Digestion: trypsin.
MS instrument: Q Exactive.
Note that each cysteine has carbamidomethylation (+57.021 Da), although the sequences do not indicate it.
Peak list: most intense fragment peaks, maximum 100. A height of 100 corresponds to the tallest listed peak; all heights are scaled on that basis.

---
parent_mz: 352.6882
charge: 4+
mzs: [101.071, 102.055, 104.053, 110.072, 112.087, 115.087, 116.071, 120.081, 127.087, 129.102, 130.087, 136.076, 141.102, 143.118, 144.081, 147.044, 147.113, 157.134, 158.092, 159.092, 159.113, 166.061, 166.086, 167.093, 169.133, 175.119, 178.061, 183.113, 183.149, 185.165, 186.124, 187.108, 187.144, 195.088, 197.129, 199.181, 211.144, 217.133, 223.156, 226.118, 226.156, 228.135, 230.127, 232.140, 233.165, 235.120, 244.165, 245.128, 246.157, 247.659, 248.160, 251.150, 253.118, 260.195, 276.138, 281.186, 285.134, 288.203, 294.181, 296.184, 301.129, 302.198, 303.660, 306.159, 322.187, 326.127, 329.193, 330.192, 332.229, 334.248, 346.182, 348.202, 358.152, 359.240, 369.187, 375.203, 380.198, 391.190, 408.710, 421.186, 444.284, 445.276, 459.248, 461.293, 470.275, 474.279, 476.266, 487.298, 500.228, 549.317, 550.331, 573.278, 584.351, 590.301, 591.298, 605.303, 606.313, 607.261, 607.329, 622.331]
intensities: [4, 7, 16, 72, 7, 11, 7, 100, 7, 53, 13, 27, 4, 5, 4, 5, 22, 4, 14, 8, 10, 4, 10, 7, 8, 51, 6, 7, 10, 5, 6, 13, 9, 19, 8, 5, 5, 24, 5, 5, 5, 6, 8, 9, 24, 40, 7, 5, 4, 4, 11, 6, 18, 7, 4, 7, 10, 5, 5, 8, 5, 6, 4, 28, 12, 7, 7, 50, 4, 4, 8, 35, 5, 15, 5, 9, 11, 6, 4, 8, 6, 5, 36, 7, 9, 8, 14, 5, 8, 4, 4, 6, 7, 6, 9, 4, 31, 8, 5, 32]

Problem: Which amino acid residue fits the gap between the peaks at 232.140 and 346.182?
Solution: The gap is 114.042, which matches asparagine (N), residue mass 114.043.

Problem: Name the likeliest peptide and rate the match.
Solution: HPILMGHYINGR
Estimated probability: 99%

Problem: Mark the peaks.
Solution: 175.119 -> y1, 232.140 -> y2, 346.182 -> y3, 622.331 -> y5, 380.198 -> y6 2+, 408.710 -> y7 2+, 235.120 -> b2, 348.202 -> b3, 461.293 -> b4, 158.092 -> y1-NH3, 605.303 -> y5-NH3, 330.192 -> b3-H2O, 326.127 -> MGH internal, 358.152 -> GHY internal, 104.053 -> imm. M, 110.072 -> imm. H, 112.087 -> imm. R-NH3, 136.076 -> imm. Y

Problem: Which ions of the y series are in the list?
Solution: y1, y2, y3, y5, y6 and y7.

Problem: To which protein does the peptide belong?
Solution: Large ribosomal subunit protein mL43 (mrpl51, Q7S300), residues 70 to 81.